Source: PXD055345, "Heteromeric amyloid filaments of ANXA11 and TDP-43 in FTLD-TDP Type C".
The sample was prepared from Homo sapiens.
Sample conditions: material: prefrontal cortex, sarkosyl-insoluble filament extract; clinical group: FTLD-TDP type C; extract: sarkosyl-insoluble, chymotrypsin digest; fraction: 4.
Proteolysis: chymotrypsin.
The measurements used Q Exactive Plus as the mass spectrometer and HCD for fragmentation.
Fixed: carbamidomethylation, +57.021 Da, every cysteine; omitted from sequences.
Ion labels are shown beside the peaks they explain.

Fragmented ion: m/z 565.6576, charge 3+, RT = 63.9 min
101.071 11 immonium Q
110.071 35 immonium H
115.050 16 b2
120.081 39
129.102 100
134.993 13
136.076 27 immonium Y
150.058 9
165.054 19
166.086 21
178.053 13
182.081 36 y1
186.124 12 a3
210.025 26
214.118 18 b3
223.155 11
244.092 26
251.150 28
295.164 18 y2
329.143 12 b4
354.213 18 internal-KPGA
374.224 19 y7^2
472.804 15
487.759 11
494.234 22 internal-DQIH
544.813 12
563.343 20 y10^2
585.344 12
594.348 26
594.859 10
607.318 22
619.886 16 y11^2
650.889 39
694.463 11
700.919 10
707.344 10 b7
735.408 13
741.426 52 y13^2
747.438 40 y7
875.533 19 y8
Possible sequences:
1. GGVDQIHIKPGAKVLY [99%]
PTMs: none | Chemical formula: C78H127N21O21 | Error: -0.3 ppm | Backbone bonds with an ion: 10 of 15 | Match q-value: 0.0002 | Source protein: rRNA 2'-O-methyltransferase fibrillarin (FBL, P22087) | Location: 150-165 | Species: Homo sapiens | Order taken from the database: P10-V14